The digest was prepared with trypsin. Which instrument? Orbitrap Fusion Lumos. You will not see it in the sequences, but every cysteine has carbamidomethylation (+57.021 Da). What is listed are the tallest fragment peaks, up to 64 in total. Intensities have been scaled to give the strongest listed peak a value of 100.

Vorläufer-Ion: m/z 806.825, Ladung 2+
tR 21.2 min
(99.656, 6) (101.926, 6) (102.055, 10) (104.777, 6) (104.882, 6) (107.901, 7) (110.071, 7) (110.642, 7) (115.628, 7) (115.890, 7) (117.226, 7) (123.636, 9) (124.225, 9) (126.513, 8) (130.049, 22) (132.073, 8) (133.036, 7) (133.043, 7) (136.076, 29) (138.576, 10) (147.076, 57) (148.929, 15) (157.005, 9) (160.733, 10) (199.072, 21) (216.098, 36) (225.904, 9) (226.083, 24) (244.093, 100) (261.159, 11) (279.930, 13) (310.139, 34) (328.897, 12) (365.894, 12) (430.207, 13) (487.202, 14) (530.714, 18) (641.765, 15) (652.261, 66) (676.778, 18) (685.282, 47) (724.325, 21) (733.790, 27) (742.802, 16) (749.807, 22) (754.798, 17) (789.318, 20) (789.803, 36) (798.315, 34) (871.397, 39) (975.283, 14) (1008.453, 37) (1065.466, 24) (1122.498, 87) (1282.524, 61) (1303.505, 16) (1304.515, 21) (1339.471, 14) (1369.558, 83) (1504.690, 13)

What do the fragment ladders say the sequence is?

Precursor m/z 806.825, charge 2+, neutral mass 1611.635 Da.

y series, read from the C-terminus, beginning at water plus a proton (19.018):
y1 147.076: +128.058 = Q
y2 310.139: +163.063 = Y
y? 724.325: +414.186 = residues not identified by this step
y? 871.397: +147.072 = F
y? 1008.453: +137.056 = H
y? 1065.466: +57.013 = G
y? 1122.498: +57.032 = G
y? 1282.524: +160.026 = C(+57.02)
y? 1369.558: +87.034 = S
Gap between the last y ion and the whole peptide (MH+): 243.08 = a gap that may be D + Q, or E + N, or G + W (this step gives no order)

Series: b; read from: N-terminus; start: a proton (1.007):
b2 244.093: +243.086 = a gap that may be D + Q, or E + N, or G + W (this step gives no order)
b? 1303.505: +1059.412 = residues not identified by this step
Taking water and the last b ion from MH+ leaves 291.13 = a gap that may be Q + Y (this step gives no order)

That gives [243.086]SCGGHF[414.186]YQ; these steps do not settle the rest.

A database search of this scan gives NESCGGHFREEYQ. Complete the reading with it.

243.086: NE, 243.086 by calculation
414.186: REE, 414.186 by calculation
Total: 1611.637 Da calculated, 1611.635 Da from the precursor.

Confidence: very high, 99%
Assigned peaks:
imm. E: 102.06
imm. H: 110.07
y1-NH3: 130.05
imm. C(cam): 133.04
imm. Y: 136.08
y1: 147.08
a2: 216.10
b2-H2O: 226.08
b2: 244.09
y2: 310.14
y10++: 641.77
b11++: 652.26
y11++: 685.28
y5: 724.33
b12++: 733.79
y12++: 749.81
parent-NH3++: 798.32
y6: 871.40
y7: 1008.45
y8: 1065.47
y9: 1122.50
y10: 1282.52
b11: 1303.51
b11 isotope: 1304.52
y11: 1369.56